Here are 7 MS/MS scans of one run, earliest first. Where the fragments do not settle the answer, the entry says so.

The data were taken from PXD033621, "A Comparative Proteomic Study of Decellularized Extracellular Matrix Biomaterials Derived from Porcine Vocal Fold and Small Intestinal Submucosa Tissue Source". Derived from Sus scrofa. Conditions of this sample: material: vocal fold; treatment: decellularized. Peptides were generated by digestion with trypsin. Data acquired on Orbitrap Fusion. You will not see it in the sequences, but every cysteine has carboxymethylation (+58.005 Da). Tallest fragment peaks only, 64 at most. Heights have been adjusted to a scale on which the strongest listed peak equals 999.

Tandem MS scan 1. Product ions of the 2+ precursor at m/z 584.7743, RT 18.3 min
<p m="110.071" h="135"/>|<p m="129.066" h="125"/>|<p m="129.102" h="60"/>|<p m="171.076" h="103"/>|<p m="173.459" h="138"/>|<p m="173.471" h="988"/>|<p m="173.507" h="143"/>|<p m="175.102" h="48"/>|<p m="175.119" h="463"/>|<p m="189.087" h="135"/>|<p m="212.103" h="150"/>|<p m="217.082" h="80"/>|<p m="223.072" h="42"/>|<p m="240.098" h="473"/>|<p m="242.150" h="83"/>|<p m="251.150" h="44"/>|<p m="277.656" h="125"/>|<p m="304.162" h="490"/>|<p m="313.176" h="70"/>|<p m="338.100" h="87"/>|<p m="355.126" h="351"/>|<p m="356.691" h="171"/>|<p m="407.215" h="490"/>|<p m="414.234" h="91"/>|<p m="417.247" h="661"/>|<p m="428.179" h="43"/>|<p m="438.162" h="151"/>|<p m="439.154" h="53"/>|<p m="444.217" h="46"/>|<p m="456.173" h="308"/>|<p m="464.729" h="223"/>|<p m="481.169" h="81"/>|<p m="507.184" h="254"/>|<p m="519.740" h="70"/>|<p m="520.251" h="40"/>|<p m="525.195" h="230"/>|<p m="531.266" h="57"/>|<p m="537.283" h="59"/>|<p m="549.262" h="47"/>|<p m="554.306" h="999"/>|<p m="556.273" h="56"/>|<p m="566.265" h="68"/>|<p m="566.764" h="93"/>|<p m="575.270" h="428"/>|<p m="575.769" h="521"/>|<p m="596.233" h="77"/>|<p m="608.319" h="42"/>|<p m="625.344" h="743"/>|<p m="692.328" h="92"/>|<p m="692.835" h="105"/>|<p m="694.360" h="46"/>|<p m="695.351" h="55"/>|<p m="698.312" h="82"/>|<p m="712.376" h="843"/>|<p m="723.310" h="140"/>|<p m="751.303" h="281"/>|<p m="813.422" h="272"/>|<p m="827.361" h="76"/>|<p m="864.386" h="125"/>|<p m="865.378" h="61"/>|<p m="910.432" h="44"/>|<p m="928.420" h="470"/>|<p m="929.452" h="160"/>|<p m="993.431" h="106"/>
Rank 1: no reliable match

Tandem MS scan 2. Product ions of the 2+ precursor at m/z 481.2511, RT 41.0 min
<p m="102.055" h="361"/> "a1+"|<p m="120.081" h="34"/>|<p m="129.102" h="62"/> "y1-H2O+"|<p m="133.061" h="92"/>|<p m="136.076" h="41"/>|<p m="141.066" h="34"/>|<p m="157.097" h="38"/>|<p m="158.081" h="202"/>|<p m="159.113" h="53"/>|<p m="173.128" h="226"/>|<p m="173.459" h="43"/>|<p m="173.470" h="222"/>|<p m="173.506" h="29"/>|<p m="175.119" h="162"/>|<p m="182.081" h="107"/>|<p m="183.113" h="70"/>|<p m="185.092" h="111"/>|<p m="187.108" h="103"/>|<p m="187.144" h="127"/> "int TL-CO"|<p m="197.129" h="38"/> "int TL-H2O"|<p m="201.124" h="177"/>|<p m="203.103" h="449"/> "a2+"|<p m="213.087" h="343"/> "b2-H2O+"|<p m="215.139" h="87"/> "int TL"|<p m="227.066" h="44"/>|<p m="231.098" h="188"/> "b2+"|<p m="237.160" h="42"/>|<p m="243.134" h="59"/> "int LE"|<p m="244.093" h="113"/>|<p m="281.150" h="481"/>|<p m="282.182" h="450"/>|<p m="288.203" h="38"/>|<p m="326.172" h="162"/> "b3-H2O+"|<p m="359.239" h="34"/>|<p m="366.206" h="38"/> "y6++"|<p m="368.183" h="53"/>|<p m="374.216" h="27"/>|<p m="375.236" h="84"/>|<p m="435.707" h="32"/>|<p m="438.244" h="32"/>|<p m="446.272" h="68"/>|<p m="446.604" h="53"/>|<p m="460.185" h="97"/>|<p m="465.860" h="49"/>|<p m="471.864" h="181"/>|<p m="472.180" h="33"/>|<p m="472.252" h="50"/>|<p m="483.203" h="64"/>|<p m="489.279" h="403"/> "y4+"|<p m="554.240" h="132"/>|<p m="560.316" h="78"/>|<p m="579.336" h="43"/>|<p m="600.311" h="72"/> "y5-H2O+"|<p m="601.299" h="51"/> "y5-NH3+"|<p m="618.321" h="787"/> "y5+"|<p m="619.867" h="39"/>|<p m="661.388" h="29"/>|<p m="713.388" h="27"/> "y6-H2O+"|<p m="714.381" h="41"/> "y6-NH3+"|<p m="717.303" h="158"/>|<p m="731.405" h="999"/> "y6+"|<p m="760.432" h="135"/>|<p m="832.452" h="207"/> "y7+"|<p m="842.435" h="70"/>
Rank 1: ETLEGREK
Reliability: 80%
Could also be: -

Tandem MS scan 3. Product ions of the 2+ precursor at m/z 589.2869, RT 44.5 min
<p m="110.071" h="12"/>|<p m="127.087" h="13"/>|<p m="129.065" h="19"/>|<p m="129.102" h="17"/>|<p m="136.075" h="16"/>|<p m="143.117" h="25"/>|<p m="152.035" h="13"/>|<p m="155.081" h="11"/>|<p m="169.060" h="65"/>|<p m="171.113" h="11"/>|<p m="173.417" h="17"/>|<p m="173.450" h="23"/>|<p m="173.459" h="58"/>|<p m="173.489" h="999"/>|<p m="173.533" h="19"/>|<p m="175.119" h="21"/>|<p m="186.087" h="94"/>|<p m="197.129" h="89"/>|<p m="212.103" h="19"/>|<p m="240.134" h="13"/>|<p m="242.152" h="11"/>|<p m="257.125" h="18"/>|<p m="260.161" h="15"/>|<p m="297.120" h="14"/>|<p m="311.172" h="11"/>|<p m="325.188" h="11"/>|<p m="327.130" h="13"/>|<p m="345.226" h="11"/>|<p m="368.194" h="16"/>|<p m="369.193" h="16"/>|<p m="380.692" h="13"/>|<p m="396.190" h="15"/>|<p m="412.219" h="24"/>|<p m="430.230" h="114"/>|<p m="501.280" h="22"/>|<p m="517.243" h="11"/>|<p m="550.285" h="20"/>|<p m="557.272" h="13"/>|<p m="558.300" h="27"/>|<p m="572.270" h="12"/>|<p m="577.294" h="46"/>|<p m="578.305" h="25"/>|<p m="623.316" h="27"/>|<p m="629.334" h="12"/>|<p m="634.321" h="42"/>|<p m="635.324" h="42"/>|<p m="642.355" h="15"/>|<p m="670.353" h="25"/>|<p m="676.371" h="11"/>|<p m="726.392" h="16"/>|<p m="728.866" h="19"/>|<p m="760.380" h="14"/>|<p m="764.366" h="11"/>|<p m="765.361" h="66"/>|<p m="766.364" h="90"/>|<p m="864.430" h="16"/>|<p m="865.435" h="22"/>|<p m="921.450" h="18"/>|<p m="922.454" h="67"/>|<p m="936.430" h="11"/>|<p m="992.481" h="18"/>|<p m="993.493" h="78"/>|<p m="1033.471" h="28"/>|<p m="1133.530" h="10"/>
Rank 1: no reliable match

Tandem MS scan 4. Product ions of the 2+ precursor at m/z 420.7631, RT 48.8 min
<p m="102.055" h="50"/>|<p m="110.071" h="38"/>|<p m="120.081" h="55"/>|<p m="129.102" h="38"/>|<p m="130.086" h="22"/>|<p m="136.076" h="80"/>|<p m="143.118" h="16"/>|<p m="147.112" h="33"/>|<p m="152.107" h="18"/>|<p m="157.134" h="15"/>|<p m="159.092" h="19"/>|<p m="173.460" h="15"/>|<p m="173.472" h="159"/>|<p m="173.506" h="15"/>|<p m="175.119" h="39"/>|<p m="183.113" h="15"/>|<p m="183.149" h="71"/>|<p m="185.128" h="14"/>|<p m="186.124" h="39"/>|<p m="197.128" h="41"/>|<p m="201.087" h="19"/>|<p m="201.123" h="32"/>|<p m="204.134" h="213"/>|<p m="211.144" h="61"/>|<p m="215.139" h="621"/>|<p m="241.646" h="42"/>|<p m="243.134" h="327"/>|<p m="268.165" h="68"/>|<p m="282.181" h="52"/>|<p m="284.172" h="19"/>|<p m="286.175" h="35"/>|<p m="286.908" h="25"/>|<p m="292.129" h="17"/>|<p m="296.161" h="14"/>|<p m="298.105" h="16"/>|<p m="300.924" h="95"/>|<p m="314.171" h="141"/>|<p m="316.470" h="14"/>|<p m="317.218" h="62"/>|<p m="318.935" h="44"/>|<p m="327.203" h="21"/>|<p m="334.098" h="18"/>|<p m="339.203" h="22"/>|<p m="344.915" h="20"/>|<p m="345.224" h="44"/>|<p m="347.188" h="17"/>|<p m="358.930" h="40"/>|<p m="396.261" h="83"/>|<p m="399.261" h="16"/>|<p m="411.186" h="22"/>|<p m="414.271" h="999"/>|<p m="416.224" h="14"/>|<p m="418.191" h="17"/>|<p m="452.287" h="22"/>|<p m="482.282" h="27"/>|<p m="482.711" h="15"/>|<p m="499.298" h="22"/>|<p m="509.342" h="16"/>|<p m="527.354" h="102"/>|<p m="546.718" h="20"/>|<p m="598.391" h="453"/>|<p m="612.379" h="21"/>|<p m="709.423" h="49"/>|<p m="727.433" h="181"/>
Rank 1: not identified

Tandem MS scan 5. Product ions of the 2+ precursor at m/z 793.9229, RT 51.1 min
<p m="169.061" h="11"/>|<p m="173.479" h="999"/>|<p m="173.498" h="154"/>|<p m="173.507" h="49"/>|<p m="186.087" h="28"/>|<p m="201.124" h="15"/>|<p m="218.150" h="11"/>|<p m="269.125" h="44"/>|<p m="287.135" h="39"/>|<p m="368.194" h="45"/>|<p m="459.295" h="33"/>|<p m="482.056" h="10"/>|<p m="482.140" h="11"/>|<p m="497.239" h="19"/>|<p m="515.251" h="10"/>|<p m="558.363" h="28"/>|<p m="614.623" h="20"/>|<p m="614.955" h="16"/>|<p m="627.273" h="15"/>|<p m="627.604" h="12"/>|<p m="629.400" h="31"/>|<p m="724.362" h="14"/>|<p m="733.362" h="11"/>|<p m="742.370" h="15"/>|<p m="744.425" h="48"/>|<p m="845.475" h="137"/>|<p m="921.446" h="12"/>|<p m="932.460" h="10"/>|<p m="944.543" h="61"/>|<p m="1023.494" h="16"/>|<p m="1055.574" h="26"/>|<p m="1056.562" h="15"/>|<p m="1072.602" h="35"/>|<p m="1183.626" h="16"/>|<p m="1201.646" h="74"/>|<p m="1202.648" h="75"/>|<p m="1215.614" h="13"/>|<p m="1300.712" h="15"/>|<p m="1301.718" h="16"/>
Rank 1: no peptide assigned

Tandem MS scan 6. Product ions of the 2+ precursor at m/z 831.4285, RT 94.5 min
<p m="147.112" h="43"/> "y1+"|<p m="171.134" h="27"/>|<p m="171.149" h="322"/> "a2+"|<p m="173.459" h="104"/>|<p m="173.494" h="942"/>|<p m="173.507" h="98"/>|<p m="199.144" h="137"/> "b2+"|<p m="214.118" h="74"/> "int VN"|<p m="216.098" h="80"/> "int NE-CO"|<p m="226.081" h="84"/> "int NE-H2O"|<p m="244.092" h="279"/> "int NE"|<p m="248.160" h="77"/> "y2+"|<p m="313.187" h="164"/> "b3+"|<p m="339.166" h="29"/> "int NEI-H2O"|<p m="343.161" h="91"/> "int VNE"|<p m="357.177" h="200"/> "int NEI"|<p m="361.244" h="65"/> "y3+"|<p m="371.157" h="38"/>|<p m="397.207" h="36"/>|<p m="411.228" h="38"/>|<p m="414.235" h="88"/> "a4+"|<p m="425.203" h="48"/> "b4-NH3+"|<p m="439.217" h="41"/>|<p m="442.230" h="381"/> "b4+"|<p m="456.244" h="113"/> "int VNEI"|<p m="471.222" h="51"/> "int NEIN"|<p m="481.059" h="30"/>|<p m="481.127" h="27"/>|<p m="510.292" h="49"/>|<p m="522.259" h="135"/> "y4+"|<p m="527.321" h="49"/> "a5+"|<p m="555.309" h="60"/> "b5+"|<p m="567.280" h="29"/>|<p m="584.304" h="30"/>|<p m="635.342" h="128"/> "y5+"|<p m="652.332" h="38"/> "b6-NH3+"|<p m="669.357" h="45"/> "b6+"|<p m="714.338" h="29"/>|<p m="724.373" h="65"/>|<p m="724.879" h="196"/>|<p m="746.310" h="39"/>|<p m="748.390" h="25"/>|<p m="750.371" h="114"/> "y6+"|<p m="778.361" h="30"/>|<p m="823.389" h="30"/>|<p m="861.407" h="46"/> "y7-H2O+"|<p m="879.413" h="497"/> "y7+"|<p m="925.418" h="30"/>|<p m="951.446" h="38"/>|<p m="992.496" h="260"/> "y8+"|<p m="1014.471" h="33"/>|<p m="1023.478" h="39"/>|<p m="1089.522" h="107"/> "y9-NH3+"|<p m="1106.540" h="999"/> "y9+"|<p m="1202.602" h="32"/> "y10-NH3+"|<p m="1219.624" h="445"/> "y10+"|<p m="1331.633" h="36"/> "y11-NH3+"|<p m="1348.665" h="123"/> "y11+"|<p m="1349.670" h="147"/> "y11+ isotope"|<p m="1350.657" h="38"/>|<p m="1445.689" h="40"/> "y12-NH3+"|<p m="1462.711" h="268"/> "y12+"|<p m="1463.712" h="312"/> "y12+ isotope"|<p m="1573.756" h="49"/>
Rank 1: VVNEINIEDLCLTK as its M+1 isotope
Reliability: 90%
Could also be: -
Bond coverage: 12 of 13

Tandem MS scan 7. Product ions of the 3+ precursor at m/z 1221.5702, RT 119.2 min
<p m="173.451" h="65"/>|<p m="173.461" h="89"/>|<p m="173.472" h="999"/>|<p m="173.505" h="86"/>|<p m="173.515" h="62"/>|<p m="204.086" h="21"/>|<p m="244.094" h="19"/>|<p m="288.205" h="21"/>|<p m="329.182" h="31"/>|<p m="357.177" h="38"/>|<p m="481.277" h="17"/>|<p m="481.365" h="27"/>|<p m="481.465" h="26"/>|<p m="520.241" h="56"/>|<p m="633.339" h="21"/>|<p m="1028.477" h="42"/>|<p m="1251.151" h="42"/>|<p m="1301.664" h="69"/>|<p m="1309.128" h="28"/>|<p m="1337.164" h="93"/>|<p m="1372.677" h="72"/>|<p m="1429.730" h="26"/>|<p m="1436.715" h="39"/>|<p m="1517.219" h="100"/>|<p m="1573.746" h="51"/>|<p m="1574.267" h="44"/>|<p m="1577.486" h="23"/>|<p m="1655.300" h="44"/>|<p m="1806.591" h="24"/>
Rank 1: none found